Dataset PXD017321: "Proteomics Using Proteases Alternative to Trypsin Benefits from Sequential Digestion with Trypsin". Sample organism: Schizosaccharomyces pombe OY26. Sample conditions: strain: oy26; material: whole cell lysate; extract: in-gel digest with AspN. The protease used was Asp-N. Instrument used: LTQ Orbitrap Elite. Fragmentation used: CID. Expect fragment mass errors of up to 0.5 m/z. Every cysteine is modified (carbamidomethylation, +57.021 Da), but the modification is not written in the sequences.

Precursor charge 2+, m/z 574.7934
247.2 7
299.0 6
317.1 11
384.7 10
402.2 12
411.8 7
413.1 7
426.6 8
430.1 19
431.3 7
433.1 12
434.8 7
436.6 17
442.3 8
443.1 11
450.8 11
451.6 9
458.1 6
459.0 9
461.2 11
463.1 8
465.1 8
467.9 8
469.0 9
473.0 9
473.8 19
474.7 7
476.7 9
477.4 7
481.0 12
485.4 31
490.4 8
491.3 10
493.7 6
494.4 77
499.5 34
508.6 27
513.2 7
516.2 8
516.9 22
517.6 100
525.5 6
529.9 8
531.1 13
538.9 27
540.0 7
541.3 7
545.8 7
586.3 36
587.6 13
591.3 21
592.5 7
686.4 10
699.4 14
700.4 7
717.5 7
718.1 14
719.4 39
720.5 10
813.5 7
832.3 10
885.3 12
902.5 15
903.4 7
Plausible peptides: {"DSNLKKSEID": "99%"}
Mods: none
Theoretical neutral mass: 1147.5721 Da
Precursor error: +0.1 ppm
Share of listed intensity explained: 33%
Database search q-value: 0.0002
Source protein: Endoplasmic reticulum chaperone BiP (bip1, P36604)
Protein positions: 353-362
Observed mass: 1147.572 Da
Stretches of unproven order: S7-E8, I9-D10
Peak labels: 247.2 y2+, 317.1 b3+, 402.2 a4+, 430.1 b4+, 463.1 y4+, 473.8 y8++, 517.6 y9++, 541.3 b5-NH3+, 591.3 y5+, 592.5 y5+ isotope, 686.4 b6+, 719.4 y6+, 720.5 y6+ isotope, 832.3 y7+, 902.5 b8+, 903.4 b8+ isotope